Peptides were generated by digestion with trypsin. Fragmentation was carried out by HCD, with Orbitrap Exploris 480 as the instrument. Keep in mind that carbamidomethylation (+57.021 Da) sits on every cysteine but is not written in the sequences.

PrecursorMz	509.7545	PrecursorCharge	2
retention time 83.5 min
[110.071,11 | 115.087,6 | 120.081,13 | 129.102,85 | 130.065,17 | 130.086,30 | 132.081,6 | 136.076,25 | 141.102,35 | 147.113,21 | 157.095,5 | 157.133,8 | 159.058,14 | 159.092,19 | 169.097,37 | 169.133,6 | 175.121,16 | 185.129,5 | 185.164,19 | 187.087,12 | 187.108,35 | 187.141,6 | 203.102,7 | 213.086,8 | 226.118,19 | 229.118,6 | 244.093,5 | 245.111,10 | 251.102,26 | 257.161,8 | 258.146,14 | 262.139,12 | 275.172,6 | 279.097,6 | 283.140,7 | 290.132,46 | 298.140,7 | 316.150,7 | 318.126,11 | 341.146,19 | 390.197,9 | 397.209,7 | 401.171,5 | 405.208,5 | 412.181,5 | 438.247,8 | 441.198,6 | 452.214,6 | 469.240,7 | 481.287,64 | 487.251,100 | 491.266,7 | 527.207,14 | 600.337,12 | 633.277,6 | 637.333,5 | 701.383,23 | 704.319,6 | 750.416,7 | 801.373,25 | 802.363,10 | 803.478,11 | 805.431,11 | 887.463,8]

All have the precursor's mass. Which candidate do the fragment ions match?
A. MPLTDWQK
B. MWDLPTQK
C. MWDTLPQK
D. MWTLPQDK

Option D, MWTLPQDK.

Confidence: firm
Peak annotations:
  129.102 y1-18
  130.086 y1-17
  147.113 y1
  159.092 imm(W)
  245.111 y2-17
  262.139 y2
  290.132 a2
  318.126 b2
  341.146 internal-PQD
  390.197 y3
  469.240 y4-18
  487.251 y4
  600.337 y5
  701.383 y6
  887.463 y7